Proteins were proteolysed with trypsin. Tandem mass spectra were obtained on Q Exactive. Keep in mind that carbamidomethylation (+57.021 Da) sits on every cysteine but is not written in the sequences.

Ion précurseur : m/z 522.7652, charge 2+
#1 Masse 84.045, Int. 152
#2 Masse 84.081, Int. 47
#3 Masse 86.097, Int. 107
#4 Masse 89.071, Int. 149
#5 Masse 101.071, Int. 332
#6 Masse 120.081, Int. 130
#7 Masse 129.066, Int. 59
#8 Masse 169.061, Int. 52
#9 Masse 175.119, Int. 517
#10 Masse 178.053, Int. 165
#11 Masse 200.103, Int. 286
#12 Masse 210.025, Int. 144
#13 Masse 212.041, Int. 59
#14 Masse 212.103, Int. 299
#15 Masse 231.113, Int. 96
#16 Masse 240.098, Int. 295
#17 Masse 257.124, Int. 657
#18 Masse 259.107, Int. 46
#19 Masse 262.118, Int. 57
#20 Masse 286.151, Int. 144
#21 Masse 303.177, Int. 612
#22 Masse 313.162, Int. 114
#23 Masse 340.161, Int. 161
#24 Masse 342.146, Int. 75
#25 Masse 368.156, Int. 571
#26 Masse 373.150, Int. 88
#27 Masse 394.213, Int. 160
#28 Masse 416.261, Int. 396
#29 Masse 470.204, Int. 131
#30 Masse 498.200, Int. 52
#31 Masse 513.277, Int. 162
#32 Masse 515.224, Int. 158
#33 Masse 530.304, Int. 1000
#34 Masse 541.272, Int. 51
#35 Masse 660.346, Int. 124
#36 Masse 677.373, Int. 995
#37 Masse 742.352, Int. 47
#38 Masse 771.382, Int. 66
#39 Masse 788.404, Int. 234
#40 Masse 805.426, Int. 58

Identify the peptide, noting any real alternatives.
[Gln->pyro-Glu]-QGAQFNIQR
Chance of being right: 0.99
Alternative assignments: none

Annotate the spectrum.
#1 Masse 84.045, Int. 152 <a(1)+>
#2 Masse 84.081, Int. 47 <unknown>
#3 Masse 86.097, Int. 107 <L/I immonium>
#4 Masse 89.071, Int. 149 <unknown>
#5 Masse 101.071, Int. 332 <Q immonium>
#6 Masse 120.081, Int. 130 <F immonium>
#7 Masse 129.066, Int. 59 <int. GA>
#8 Masse 169.061, Int. 52 <b(2)+>
#9 Masse 175.119, Int. 517 <y(1)+>
#10 Masse 178.053, Int. 165 <unknown>
#11 Masse 200.103, Int. 286 <int. AQ>
#12 Masse 210.025, Int. 144 <unknown>
#13 Masse 212.041, Int. 59 <unknown>
#14 Masse 212.103, Int. 299 <a(3)+>
#15 Masse 231.113, Int. 96 <unknown>
#16 Masse 240.098, Int. 295 <b(3)+>
#17 Masse 257.124, Int. 657 <int. GAQ>
#18 Masse 259.107, Int. 46 <unknown>
#19 Masse 262.118, Int. 57 <int. FN>
#20 Masse 286.151, Int. 144 <y(2)-NH3+>
#21 Masse 303.177, Int. 612 <y(2)+>
#22 Masse 313.162, Int. 114 <unknown>
#23 Masse 340.161, Int. 161 <a(4)+>
#24 Masse 342.146, Int. 75 <unknown>
#25 Masse 368.156, Int. 571 <b(4)+>
#26 Masse 373.150, Int. 88 <unknown>
#27 Masse 394.213, Int. 160 <unknown>
#28 Masse 416.261, Int. 396 <y(3)+>
#29 Masse 470.204, Int. 131 <unknown>
#30 Masse 498.200, Int. 52 <b(5)-NH3+>
#31 Masse 513.277, Int. 162 <y(4)-NH3+>
#32 Masse 515.224, Int. 158 <b(5)+>
#33 Masse 530.304, Int. 1000 <y(4)+>
#34 Masse 541.272, Int. 51 <unknown>
#35 Masse 660.346, Int. 124 <y(5)-NH3+>
#36 Masse 677.373, Int. 995 <y(5)+>
#37 Masse 742.352, Int. 47 <b(7)+>
#38 Masse 771.382, Int. 66 <unknown>
#39 Masse 788.404, Int. 234 <y(6)-NH3+>
#40 Masse 805.426, Int. 58 <y(6)+>

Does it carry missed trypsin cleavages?
Count: 0.

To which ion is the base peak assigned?
Ion y(4)+ is the peak at m/z 530.304: the last 4 residues (NIQR), charge 1+.

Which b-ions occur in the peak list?
b2, b3, b4, b5 and b7.